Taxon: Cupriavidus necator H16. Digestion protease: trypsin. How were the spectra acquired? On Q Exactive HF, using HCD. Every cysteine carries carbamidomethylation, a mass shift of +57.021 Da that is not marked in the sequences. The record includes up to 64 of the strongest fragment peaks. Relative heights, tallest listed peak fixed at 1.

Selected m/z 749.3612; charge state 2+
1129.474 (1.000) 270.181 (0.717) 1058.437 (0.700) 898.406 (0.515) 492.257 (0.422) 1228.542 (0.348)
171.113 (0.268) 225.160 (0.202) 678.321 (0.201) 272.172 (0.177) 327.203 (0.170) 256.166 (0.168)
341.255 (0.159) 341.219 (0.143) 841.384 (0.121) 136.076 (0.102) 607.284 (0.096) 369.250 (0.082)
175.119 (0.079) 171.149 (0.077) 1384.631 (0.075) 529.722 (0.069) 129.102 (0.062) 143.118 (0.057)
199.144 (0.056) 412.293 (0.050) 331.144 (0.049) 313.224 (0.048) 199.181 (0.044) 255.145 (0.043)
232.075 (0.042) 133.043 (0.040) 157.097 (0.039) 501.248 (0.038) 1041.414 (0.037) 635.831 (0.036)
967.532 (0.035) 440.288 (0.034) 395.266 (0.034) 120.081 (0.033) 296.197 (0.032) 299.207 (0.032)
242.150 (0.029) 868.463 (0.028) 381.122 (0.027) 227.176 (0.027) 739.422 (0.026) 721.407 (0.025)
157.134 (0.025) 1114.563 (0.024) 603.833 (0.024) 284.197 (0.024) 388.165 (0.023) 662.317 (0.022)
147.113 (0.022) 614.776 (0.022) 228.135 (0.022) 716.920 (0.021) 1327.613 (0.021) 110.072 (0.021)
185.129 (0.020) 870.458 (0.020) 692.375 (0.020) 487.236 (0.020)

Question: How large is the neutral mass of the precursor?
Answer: In daltons, 1496.708, from (m/z − 1.00728) × 2.

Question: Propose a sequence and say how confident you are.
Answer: IGVVACGYADGYPR, very strong, 99%

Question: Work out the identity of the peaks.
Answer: 129.102: int(GV-28); 133.043: Imm-C(cam); 136.076: Imm-Y; 143.118: a2; 157.097: int(GV); 171.113: b2; 171.149: int(VV-28); 175.119: y1; 199.144: int(VV); 232.075: int(AC); 255.145: y2-17; 256.166: int(GVV); 270.181: b3; 272.172: y2; 327.203: int(GVVA); 331.144: int(VAC); 341.255: a4; 369.250: b4; 381.122: int(CGY); 388.165: int(VACG); 412.293: a5; 440.288: b5; 492.257: y4; 529.722: y9^2; 607.284: y5; 614.776: y11^2; 678.321: y6; 841.384: y7; 898.406: y8; 1041.414: y9-17; 1058.437: y9; 1129.474: y10; 1228.542: y11; 1327.613: y12; 1384.631: y13
Likely co-fragmented peptide: IIGVM(ox)VESHLVAGR/2 at m/z 748.92, with 227.176: b2; 284.197: b3; 739.422: y7; 868.463: y8; 967.532: y9; 1114.563: y10